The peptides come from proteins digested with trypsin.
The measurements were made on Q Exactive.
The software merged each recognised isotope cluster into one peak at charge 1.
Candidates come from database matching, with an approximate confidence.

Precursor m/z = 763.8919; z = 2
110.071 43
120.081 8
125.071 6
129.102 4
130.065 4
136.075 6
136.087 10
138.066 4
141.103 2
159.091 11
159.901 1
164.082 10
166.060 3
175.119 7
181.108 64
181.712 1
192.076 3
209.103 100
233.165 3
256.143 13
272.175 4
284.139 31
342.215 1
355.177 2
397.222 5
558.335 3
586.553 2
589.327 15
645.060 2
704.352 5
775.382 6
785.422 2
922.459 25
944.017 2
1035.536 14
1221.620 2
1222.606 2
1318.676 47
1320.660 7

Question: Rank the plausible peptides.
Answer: HAPWIFADTEIAR, probability 99%

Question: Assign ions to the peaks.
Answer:
110.071  immonium H
120.081  immonium F
159.091  immonium W
175.119  y1
181.108  a2
209.103  b2
256.143  PW-28 internal
284.139  PW internal
342.215  y3-17
355.177  APW internal
397.222  PWI internal
589.327  y5
704.352  y6
775.382  y7
922.459  y8
1035.536  y9
1221.620  y10
1318.676  y11

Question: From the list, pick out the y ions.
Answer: y1, y5, y6, y7, y8, y9, y10 and y11.